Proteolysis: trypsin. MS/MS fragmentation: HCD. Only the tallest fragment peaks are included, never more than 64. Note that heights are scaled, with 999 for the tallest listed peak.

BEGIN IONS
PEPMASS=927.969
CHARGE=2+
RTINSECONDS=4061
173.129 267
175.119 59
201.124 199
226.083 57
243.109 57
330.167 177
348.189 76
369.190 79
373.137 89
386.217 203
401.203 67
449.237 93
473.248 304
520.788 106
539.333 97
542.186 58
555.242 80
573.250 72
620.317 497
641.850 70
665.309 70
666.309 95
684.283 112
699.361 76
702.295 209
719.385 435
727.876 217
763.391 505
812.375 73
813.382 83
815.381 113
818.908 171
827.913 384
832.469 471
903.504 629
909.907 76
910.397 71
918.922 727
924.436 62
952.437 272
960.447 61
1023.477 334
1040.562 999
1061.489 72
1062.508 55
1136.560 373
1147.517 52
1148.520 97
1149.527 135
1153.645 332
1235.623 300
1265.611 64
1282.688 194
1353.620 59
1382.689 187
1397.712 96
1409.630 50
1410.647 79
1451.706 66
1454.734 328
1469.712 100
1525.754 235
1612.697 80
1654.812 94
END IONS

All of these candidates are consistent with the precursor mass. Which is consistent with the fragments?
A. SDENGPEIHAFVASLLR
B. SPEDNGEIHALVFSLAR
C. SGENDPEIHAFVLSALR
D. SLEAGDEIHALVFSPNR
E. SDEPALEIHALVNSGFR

SLEAGDEIHALVFSPNR (D).

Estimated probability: 0.99
Assignments: 1040.562 y9 | 903.504 y8 | 763.391 y14++ | 620.317 y5 | 832.469 y7 | 719.385 y6 | 827.913 y15++ | 1136.560 b11 | 1023.477 b10 | 1153.645 y10 | 1454.734 y13 | 473.248 y4 | 1235.623 b12 | 952.437 b9 | 173.129 a2 | 1525.754 y14 | 727.876 y13++ | 702.295 b7 | 386.217 y3 | 201.124 b2 | 1282.688 y11 | 1382.689 b13 | 330.167 b3 | 818.908 y15-H2O++ | 815.381 b8 | 684.283 b7-H2O | 520.788 y9++ | 1469.712 b14 | 1397.712 y12 | 1654.812 y15 | 373.137 EAGD internal | 555.242 b6-H2O | 369.190 y3-NH3 | 699.361 y12++ | 573.250 b6 | 641.850 y11++ | 401.203 b4 | 1451.706 b14-H2O | 924.436 a9 | 175.119 y1